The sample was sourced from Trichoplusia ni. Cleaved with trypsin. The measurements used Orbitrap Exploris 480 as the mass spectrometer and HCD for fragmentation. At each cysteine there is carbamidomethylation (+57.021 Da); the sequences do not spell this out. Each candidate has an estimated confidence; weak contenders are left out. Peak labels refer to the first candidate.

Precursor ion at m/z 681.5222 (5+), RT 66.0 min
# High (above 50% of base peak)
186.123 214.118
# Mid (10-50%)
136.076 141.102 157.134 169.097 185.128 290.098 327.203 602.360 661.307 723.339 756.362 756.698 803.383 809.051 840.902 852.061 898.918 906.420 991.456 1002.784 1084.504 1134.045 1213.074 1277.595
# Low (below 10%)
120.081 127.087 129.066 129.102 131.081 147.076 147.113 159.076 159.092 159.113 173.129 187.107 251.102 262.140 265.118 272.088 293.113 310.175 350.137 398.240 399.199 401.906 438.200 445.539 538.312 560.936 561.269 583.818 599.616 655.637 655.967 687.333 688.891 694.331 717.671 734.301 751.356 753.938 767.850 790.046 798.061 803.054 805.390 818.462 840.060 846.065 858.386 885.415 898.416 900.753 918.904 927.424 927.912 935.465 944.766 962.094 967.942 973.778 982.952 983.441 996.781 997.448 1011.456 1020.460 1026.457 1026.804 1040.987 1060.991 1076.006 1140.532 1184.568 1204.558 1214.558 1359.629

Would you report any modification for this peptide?
No.

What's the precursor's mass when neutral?
First m/z − 1.00728, then × 5: 3402.575 Da.

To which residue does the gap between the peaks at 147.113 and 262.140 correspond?
A difference of 115.027 is observed; it matches aspartate (D), residue mass 115.027.

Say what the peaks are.
AG internal 129.066 | y(1)-H2O+ 129.102 | AS-CO internal 131.081 | imm. Y 136.076 | y(1)+ 147.113 | LA-CO internal 157.134 | AS internal 159.076 | imm. W 159.092 | VS-CO internal 159.113 | VS-H2O internal 169.097 | LA internal 185.128 | a(2)+ 186.123 | VS internal 187.107 | b(2)+ 214.118 | y(2)+ 262.140 | YE-CO internal 265.118 | SSD-H2O internal 272.088 | SSD internal 290.098 | YE internal 293.113 | b(3)-NH3+ 310.175 | b(3)+ 327.203 | YEG internal 350.137 | b(4)+ 398.240 | y(3)+ 399.199 | y(15)+++ 560.936 | y(15)+++ iso1 561.269 | y(17)+++ 661.307 | b(7)+ 687.333 | y(18)+++ 694.331 | y(19)+++ 723.339 | y(20)+++ 756.362 | y(20)+++ iso1 756.698 | y(21)+++ 790.046 | y(14)++ 805.390 | y(22)+++ 809.051 | y(15)++ 840.902 | y(23)+++ 852.061 | y(16)++ 898.416 | y(16)++ iso1 898.918 | y(24)+++ 906.420 | y(25)+++ 944.766 | y(26)+++ 973.778 | y(17)-NH3++ 982.952 | y(17)++ 991.456 | y(27)+++ 1002.784 | y(28)+++ 1026.457 | y(18)++ 1040.987 | y(19)++ 1084.504 | y(20)++ 1134.045 | y(21)++ 1184.568 | y(22)-NH3++ 1204.558 | y(22)++ 1213.074 | y(23)++ 1277.595

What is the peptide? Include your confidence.
1. NVLASSDYEGTVSVWDAGTGQRSRAMHEHDK (firm, 99%)

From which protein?
LOW QUALITY PROTEIN: E3 ubiquitin-protein ligase COP1-like (LOC113505433, A0A7E5WSV4), residues 521 to 551; number of other genes with the same peptide: 1.

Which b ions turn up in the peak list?
b2, b3, b4 and b7.